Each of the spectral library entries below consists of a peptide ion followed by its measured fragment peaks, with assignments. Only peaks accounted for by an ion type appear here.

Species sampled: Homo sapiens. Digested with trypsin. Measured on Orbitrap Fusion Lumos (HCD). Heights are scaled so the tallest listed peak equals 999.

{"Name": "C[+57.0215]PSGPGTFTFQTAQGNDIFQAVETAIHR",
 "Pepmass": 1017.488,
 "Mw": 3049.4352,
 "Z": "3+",
 "m_z": [120.0804, 173.0917, 175.1181, 212.1025, 276.1342, 312.1773, 345.1220, 402.1451, 415.1572, 425.2624, 496.3003, 597.3455, 639.2536, 726.3878, 786.3241, 804.3329, 825.4557, 887.3647, 896.4941, 905.3842, 1007.5311, 1024.5516, 1052.4498, 1163.4941, 1171.6189, 1172.6233, 1180.5197, 1284.7080, 1285.7068, 1352.5825, 1399.7341, 1400.7358, 1570.7899, 1571.7980],
 "intensity": [293, 115, 356, 118, 122, 310, 216, 172, 244, 180, 135, 421, 142, 571, 190, 119, 448, 204, 858, 271, 165, 766, 158, 110, 893, 999, 210, 116, 145, 160, 137, 172, 250, 285],
 "ion": ["imm F", "int(TA)", "y1", "int(GPG)", "int(FQ)", "y2", "b3", "b4", "int(QGND)", "y3", "y4", "y5", "b7-18", "y6", "b8-18", "b8", "y7", "b9-18", "y8", "b9", "y9-17", "y9", "b10", "b11-17", "y10", "y10 isotope", "b11", "y11", "y11 isotope", "b13", "y12", "y12 isotope", "y14", "y14 isotope"]}
Confidence in the match: confident

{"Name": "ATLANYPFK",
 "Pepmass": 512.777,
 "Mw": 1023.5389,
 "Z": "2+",
 "m_z": [120.0806, 129.1020, 130.0860, 136.0754, 145.0968, 147.1125, 155.0812, 157.1332, 173.0917, 185.1280, 187.1438, 197.1281, 215.1386, 217.1338, 245.1281, 268.1653, 286.1759, 294.1809, 299.1712, 373.2227, 391.2335, 426.7338, 503.7756, 554.2963, 651.3128, 668.3395, 722.3508, 739.3766, 852.4602, 953.5061],
 "intensity": [41, 107, 32, 84, 296, 74, 72, 78, 279, 74, 252, 68, 96, 35, 47, 195, 37, 79, 38, 27, 653, 55, 45, 180, 38, 362, 42, 999, 805, 47],
 "ion": ["imm F", "y1-18", "y1-17", "imm Y", "a2", "y1", "b2-18", "int(LA-28)", "b2", "int(LA)", "int(TL-28)", "int(TL-18)", "int(TL)", "int(PF-28)", "int(PF)", "b3-18", "b3", "y2", "int(LAN)", "y3-18", "y3", "y7^2+", "precursor-18^2+", "y4", "y5-17", "y5", "y6-17", "y6", "y7", "y8"]}
Confidence in the match: confident

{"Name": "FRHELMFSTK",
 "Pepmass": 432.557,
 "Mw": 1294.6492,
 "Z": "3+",
 "m_z": [110.0712, 120.0806, 129.1020, 130.0861, 147.1126, 221.1212, 248.1603, 251.1212, 279.1162, 285.6426, 287.1500, 304.1766, 335.1924, 342.1845, 407.7045, 441.2356, 482.2610, 515.7498, 542.2837, 570.2781, 613.3012, 683.3622, 726.3849, 786.4072, 814.4025],
 "intensity": [252, 779, 792, 348, 431, 220, 370, 143, 118, 710, 164, 314, 555, 856, 193, 761, 733, 105, 128, 999, 663, 726, 232, 118, 470],
 "ion": ["imm H", "imm F", "y1-18", "y1-17", "y1", "b3^2+", "y2", "int(MF-28)", "int(MF)", "b4^2+", "b2-17", "b2", "y3", "b5^2+", "b6^2+", "b3", "y4", "b8-18^2+", "a4", "b4", "y5", "b5", "y6", "a6", "b6"]}
Confidence in the match: confident

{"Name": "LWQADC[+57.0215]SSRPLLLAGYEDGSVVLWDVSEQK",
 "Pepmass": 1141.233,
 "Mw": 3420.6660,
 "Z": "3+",
 "m_z": [129.1020, 136.0753, 159.0912, 272.1750, 300.1700, 315.1450, 428.2288, 491.2448, 590.3124, 657.8136, 705.3413, 714.3595, 891.4191, 1004.5038, 1103.5710, 1104.4834, 1202.6383, 1346.6997, 1427.7189, 1461.7134, 1462.7135, 1540.7927, 1590.7651, 1810.8628],
 "intensity": [225, 242, 312, 355, 532, 234, 361, 755, 394, 365, 633, 382, 858, 787, 999, 280, 243, 420, 244, 248, 332, 281, 313, 223],
 "ion": ["y1-18", "imm Y", "imm W", "a2", "b2", "int(WQ)", "b3", "y4", "y5", "b11^2+", "y6", "b12^2+", "y7", "y8", "y9", "b9", "y10", "y12", "b12", "y13", "y13 isotope", "b13", "y14", "y16"]}
Confidence in the match: confident

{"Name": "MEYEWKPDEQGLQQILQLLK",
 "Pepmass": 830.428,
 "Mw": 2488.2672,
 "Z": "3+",
 "m_z": [129.1019, 136.0755, 147.1125, 159.0916, 233.0951, 260.1964, 261.0899, 293.1134, 315.1811, 373.2796, 424.1535, 501.3368, 553.1977, 614.4232, 727.5080, 739.2760, 855.5660, 966.5948, 983.6215, 1115.0988, 1153.7329, 1622.9117],
 "intensity": [556, 383, 440, 322, 565, 168, 999, 232, 334, 268, 200, 254, 216, 230, 583, 232, 520, 264, 446, 384, 420, 270],
 "ion": ["y1-18", "imm Y", "y1", "imm W", "a2", "y2", "b2", "int(EY)", "int(WK)", "y3", "b3", "y4", "b4", "y5", "y6", "b5", "y7", "y8-17", "y8", "y18^2+", "y10", "y14"]}
Confidence in the match: confident